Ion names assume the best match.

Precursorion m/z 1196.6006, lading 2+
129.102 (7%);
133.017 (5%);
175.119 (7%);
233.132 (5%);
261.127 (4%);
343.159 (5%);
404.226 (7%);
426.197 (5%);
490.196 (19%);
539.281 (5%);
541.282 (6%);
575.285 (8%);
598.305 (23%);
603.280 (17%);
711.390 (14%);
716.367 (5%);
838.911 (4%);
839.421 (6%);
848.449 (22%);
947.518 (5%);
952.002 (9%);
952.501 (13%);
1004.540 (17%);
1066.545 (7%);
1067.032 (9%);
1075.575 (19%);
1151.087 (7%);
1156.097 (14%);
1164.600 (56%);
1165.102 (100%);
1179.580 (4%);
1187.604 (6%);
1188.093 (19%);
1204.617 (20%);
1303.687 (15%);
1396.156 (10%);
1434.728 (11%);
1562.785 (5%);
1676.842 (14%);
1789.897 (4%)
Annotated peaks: 175.119 -> y1 +R | 404.226 -> y3 +QT | 541.282 -> y4 +H | 598.305 -> y5 +G | 711.390 -> y6 +L | 848.449 -> y7 +H | 947.518 -> y8 +V | 1004.540 -> y9 +G | 1075.575 -> y10 +A | 1204.617 -> y11 +E | 1303.687 -> y12 +V | 1434.728 -> y13 +M | 1562.785 -> y14 +Q | 1676.842 -> y15 +N | 838.911 -> y15^2 | 1789.897 -> y16 +I | 952.002 -> y17^2 +L | 1066.545 -> y19^2 +ND | 261.127 -> b2 +M(ox)I | 490.196 -> b4 +ND | 603.280 -> b5 +L | 716.367 -> b6 +I | 426.197 -> b4-64 | 539.281 -> b5-64 | 233.132 -> a2 | 575.285 -> a5 | 1164.600 -> precursor-64^2 | 1188.093 -> precursor-17^2 | 343.159 -> int IND | 952.501 -> y17^2 isotope | 1165.102 -> precursor-64^2 isotope
Suggested sequence: M(ox)INDLINQMVEAGVHLGHQTR
Confidence: 99%
Lower-ranked matches: none found
Modified residues: oxidation on M1
Molecular formula: C100H166N32O32S2
Error: +3.3 ppm
Cleavages seen: 17 of 20
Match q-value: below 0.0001
Observed mass: 2391.187 Da
Order not fixed by the main ion series: M1-I2, N3-D4, Q19-T20

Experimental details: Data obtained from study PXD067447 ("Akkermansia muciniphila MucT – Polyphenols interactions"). The analysed material came from Akkermansia muciniphila ATCC BAA-835. Conditions of this sample: strain: MucT (ATCC BAA-835); material: cells; medium: basal medium; treatment: vehicle control; time: 21 h. The protease here was trypsin. MS instrument: Orbitrap Exploris 480 | fragmentation: HCD.